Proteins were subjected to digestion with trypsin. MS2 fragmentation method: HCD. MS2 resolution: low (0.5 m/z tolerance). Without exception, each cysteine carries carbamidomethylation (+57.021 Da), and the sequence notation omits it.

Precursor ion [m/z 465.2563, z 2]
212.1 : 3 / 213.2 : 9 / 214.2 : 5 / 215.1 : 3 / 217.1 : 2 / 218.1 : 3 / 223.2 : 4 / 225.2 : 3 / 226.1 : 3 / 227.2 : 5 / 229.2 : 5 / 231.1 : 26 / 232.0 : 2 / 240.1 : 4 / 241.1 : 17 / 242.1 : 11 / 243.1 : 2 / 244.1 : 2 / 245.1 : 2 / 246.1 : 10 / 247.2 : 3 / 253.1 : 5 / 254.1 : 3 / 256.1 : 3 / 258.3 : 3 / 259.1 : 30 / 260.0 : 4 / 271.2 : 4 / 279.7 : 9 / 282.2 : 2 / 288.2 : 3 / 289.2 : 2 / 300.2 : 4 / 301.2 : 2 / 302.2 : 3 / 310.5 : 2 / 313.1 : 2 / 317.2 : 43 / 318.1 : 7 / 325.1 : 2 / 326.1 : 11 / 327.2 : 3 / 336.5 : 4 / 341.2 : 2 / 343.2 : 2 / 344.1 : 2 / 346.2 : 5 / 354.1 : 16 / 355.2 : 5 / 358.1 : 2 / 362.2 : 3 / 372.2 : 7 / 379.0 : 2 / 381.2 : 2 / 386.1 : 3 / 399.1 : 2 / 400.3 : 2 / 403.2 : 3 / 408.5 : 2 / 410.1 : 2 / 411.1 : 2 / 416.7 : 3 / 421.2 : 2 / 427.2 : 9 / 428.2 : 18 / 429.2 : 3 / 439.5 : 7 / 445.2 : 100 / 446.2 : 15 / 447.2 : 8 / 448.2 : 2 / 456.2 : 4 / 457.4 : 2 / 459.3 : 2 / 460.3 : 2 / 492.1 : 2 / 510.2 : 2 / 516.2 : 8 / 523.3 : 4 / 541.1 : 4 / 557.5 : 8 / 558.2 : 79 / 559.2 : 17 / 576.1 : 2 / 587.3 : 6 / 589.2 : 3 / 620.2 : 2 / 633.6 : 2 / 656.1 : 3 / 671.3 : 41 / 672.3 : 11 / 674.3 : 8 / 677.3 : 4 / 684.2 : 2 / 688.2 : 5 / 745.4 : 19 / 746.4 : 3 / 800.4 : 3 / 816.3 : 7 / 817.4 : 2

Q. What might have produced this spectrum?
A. EEIIQAAR
How sure: confident, 99%

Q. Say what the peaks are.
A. a2+ 231.1, b2-H2O+ 241.1, y2+ 246.1, b2+ 259.1, y5++ 279.7, y3-NH3+ 300.2, y3+ 317.2, b3-H2O+ 354.1, b3-H2O+ isotope 355.2, b3+ 372.2, y4-H2O+ 427.2, y4-NH3+ 428.2, y4-NH3+ isotope 429.2, y4+ 445.2, y4+ isotope 446.2, y5+ 558.2, y5+ isotope 559.2, y6+ 671.3, y6+ isotope 672.3, y7+ 800.4

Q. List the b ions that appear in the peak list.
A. b2 and b3.

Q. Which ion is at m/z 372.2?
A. m/z 372.2 = b3+; the first 3 residues (EEI), charge 1+.